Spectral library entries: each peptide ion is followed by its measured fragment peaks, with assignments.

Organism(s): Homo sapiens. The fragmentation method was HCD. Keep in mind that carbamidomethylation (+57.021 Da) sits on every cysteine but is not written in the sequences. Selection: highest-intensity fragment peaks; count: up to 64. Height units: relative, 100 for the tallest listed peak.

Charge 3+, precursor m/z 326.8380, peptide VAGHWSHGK
110.07	61	imm(H)
129.10	25	y1-H2O
130.09	10	y1-NH3
132.10	4	?
138.07	4	?
143.12	23	a2
147.11	11	y1
159.09	6	imm(W)
167.09	16	int GH-CO
171.11	7	b2
174.06	5	?
174.99	94	?
178.06	13	?
186.13	11	y2-H2O
187.11	5	y2-NH3
195.09	43	int GH
195.12	11	?
202.05	4	?
204.14	37	y2
225.10	10	int SH
233.03	6	?
238.13	5	?
248.12	14	?
251.00	23	?
266.04	8	?
266.13	38	int AGH
266.98	8	?
280.05	5	?
284.05	6	?
308.99	6	?
312.14	4	?
319.18	6	?
323.19	7	y3-H2O
324.15	9	int HW
324.66	5	?
341.20	21	y3
353.17	6	?
367.19	12	y6-H2O++
367.68	5	?
375.18	4	?
376.19	79	y6++
381.17	5	int GHW
387.18	10	?
393.17	5	int HWS-H2O
395.69	11	y7-H2O++
404.70	41	y7++
411.18	12	int HWS
422.70	9	?
424.21	7	?
428.23	31	y4
431.21	14	y8-H2O++
434.20	6	?
440.22	100	y8++
452.21	5	int AGHW
468.20	6	int GHWS
486.21	6	?
539.24	7	?
596.30	12	y5-H2O
597.29	5	?
614.31	67	y5
648.31	5	?
658.29	4	?
676.30	6	?
751.34	10	?
Estimated confidence: very strong, 99%